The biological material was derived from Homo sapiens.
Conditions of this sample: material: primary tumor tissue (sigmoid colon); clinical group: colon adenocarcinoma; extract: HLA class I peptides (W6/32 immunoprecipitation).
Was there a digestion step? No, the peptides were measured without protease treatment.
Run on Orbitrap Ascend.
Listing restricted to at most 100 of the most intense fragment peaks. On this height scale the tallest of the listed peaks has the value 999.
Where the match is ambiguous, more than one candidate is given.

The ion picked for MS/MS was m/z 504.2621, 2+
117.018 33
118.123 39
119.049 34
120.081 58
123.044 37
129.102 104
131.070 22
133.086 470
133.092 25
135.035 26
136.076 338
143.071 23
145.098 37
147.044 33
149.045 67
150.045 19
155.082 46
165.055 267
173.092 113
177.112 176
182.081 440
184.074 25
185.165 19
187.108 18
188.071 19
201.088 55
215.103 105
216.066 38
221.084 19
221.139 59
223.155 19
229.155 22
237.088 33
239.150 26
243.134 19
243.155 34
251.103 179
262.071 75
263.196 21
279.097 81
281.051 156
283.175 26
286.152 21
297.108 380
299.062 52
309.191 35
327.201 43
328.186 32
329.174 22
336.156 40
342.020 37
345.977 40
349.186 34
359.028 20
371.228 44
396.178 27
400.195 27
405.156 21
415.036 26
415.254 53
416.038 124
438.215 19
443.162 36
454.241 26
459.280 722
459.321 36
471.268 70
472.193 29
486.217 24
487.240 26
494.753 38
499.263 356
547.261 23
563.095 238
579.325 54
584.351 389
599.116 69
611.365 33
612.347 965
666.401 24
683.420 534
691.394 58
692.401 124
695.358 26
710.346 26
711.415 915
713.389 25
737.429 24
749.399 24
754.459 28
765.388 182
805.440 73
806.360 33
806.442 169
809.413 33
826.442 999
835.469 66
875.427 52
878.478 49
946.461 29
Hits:
* REGGVIVDY 0.99
Monoisotopic mass: 1006.5084 Da | Precursor mass error: +1.3 ppm | Share of listed intensity explained: 52% | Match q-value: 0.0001 | Protein match: Adenylate kinase isoenzyme 6 (AK6, Q9Y3D8) | Protein positions: 70-78
Fragment annotation: 136.08 is immonium Y, 182.08 is y1, 187.11 is internal VD-CO, 215.10 is internal VD, 279.10 is y2-H2O, 286.15 is b2, 297.11 is y2, 327.20 is internal GGVI, 328.19 is internal IVD, 396.18 is y3, 400.20 is b4, 471.27 is a5, 499.26 is b5, 584.35 is a6, 612.35 is b6, 683.42 is a7, 711.42 is b7, 809.41 is b8-NH3, 826.44 is b8